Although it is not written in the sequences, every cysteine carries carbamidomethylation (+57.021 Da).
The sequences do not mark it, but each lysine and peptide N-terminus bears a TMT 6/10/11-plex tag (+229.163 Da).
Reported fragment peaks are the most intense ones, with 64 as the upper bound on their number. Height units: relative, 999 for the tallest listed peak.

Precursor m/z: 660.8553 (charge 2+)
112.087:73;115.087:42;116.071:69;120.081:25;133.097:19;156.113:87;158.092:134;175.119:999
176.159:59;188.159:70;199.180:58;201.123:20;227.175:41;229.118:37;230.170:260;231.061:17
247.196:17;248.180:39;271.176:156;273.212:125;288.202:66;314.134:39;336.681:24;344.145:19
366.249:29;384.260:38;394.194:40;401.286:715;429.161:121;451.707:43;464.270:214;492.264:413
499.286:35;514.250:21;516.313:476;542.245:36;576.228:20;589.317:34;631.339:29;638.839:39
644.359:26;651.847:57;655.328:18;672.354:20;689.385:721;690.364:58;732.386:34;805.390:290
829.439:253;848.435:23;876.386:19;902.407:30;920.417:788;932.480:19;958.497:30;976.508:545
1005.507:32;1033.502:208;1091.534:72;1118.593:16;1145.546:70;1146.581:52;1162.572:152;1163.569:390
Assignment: DFPTDDLLR
Conf.: very high
PTMs: only the fixed ones; Formula: C56[13C]4H94N13[15N]O19; Precursor mass error: +2.7 ppm; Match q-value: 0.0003
Fragment assignments:
mz,ion
112.087,Imm-R-NH3
120.081,Imm-F
158.092,y1-NH3
175.119,y1
199.180,internal-LL-CO
201.123,internal-DL-CO
227.175,internal-LL
229.118,internal-DL
230.170,cleaved tag
231.061,internal-DD
271.176,y2-NH3
288.202,y2
314.134,internal-PTD
344.145,internal-DDL
384.260,y3-NH3
401.286,y3
429.161,internal-PTDD
464.270,a2
492.264,b2
499.286,y4-NH3
516.313,y4
542.245,internal-PTDDL
589.317,b3
631.339,y5
651.847,precursor-H2O^2+
655.328,internal-PTDDLL
672.354,b4-H2O
690.364,b4
732.386,y6
805.390,b5
829.439,y7
902.407,b6-H2O
920.417,b6
958.497,y8-H2O
976.508,y8
1005.507,a7
1033.502,b7
1118.593,a8
1146.581,b8

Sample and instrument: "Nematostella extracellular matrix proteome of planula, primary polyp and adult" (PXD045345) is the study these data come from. organism=Nematostella vectensis. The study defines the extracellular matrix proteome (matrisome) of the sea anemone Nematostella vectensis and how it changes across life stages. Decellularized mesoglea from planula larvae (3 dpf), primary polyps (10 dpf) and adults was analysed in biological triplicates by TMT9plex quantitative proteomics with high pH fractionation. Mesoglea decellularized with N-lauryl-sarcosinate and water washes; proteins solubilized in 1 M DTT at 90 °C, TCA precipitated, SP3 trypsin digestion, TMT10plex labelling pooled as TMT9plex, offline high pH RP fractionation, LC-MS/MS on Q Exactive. Proteins were proteolysed with trypsin. Note that the instrument was Q Exactive.